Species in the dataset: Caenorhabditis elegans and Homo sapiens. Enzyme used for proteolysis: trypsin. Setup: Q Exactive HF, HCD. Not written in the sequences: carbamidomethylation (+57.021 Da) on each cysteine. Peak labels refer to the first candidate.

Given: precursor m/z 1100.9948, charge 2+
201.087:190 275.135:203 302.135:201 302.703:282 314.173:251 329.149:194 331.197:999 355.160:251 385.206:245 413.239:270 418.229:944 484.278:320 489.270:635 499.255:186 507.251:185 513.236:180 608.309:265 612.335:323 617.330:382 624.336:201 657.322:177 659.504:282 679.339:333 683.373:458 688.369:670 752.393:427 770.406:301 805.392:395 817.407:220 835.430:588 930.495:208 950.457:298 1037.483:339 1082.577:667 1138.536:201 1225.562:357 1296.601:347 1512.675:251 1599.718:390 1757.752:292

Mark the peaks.
201.087 b2
302.135 b3
355.160 b4-H2O
507.251 y5
513.236 b6-H2O
608.309 y6
679.339 y7
817.407 y9-H2O
835.430 y9
950.457 y10
1037.483 y11
1138.536 y12
1225.562 y13
1296.601 y14
1512.675 y16
1599.718 y17
1757.752 y19

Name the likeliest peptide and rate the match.
AETAASASSEASTSN[Deamidated]GVATSSSAR
Match confidence: 0.99